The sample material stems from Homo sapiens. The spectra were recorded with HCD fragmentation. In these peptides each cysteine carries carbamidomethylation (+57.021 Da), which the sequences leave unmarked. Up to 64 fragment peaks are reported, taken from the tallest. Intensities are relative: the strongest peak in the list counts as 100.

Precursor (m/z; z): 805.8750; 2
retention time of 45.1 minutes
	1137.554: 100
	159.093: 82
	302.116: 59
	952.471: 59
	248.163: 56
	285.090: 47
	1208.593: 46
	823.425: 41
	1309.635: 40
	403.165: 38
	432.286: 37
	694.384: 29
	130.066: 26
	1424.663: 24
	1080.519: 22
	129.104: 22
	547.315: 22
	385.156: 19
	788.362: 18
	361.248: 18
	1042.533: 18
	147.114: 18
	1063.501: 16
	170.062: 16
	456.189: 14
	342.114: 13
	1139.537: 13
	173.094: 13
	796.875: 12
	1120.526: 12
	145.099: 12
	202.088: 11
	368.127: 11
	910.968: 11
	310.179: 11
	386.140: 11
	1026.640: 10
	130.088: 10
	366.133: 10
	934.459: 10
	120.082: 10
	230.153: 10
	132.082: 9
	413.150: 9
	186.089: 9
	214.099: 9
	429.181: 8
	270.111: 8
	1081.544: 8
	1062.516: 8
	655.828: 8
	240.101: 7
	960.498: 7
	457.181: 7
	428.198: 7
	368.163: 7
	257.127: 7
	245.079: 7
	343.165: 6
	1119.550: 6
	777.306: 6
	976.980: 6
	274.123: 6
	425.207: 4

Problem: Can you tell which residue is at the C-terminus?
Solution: It is lysine (K).

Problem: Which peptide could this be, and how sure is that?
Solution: WDTAGQEEFDAITK
Match confidence: confident

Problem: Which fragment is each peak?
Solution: 1137.554 = y(10), 159.093 = imm W, 302.116 = b(2), 952.471 = y(8), 248.163 = y(2), 1208.593 = y(11), 823.425 = y(7), 1309.635 = y(12), 403.165 = b(3), 432.286 = y(4), 694.384 = y(6), 1424.663 = y(13), 129.104 = y(1)-H2O, 547.315 = y(5), 385.156 = b(3)-H2O, 361.248 = y(3), 147.114 = y(1), 1063.501 = y(9)-NH3, 456.189 = b(4)-H2O, 173.094 = TA internal, 796.875 = precursor-H2O 2+, 1120.526 = y(10)-NH3, 145.099 = TA-CO internal, 130.088 = y(1)-NH3, 934.459 = y(8)-H2O, 120.082 = imm F, 230.153 = y(2)-H2O, 186.089 = GQ internal, 1062.516 = y(9)-H2O, 257.127 = AGQ internal, 1119.550 = y(10)-H2O, 274.123 = a(2)

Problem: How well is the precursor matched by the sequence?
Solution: The calculated value is m/z 805.8703, and the resulting error is +5.9 ppm.